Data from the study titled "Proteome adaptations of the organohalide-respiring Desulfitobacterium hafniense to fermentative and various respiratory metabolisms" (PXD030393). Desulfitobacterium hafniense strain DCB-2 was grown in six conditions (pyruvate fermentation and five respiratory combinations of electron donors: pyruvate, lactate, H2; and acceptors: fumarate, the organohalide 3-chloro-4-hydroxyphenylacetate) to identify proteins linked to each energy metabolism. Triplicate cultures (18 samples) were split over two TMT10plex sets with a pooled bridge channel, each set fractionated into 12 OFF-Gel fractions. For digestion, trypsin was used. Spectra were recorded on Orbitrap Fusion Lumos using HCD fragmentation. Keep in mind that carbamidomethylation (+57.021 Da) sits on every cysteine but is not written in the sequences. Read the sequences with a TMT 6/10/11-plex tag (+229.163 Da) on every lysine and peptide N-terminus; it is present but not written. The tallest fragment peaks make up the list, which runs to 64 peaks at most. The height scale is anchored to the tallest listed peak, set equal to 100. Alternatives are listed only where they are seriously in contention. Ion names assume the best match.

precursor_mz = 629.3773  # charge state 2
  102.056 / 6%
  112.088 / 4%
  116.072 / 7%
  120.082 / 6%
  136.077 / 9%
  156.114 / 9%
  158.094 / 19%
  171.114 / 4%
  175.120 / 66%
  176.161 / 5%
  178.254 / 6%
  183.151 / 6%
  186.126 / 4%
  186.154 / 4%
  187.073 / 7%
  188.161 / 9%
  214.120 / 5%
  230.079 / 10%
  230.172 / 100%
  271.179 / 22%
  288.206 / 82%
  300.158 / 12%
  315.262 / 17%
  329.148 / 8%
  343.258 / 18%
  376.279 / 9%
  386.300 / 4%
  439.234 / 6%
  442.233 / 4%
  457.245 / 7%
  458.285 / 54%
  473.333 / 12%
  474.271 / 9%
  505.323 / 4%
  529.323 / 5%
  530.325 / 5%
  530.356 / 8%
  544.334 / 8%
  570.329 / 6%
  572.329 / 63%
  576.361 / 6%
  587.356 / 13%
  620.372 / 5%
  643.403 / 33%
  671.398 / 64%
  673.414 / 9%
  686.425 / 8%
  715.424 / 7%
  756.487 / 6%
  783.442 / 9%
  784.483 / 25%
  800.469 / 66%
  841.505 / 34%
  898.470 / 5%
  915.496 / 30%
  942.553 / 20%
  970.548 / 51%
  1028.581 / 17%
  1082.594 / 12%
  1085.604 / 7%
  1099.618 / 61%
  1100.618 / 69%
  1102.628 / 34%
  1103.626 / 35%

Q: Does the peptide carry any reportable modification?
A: Negative.

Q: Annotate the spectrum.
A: 175.120 = y1, 288.206 = y2, 474.271 = y4, 587.356 = y5, 686.425 = y6, 800.469 = y7, 915.496 = y8, 343.258 = b1, 458.285 = b2, 572.329 = b3, 671.398 = b4, 784.483 = b5, 841.505 = b6, 970.548 = b7, 158.094 = y1-NH3, 271.179 = y2-NH3, 457.245 = y4-NH3, 570.329 = y5-NH3, 783.442 = y7-NH3, 898.470 = y8-NH3, 315.262 = a1, 544.334 = a3, 643.403 = a4, 756.487 = a5, 942.553 = a7, 620.372 = precursor-H2O^2+, 171.114 = int. LG, 186.126 = int. NV-CO, 187.073 = int. GE, 214.120 = int. NV, 230.079 = int. DN, 300.158 = int. LGE, 329.148 = int. DNV, 442.233 = int. DNVL, 102.056 = Imm-E, 112.088 = Imm-R-NH3, 230.172 = cleaved tag

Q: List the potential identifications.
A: LDNVLGELR
Est. probability: 99%
Next best: none in contention